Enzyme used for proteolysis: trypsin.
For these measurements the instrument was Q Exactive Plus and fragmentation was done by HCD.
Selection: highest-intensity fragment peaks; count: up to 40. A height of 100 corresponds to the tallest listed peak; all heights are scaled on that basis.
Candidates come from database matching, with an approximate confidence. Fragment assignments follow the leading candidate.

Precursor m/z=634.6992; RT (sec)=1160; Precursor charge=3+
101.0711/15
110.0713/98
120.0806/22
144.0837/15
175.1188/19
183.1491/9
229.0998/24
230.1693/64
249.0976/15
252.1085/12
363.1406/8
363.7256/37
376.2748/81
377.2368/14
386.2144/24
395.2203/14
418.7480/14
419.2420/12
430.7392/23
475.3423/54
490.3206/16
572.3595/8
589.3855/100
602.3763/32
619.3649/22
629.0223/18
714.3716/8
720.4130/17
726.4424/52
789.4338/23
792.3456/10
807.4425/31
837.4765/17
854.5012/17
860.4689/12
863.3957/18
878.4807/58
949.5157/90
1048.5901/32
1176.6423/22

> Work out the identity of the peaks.
376.2748 y1+ | 475.3423 y2+ | 589.3855 y3+ | 726.4424 y4+ | 363.7256 y4++ | 854.5012 y5+ | 377.2368 b1+ | 490.3206 b2+ | 619.3649 b3+ | 720.4130 b4+ | 807.4425 b5+ | 878.4807 b6+ | 949.5157 b7+ | 1048.5901 b8+ | 1176.6423 b9+ | 714.3716 b11++ | 572.3595 y3-NH3+ | 837.4765 y5-NH3+ | 419.2420 y5-NH3++ | 789.4338 b5-H2O+ | 860.4689 b6-H2O+ | 629.0223 prec-NH3+++ | 252.1085 int(HN) | 101.0711 Q immonium | 110.0713 H immonium | 120.0806 F immonium | 230.1693 whole tag

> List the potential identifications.
(tmt)-FIETSAAVQHNVK(tmt) (0.99)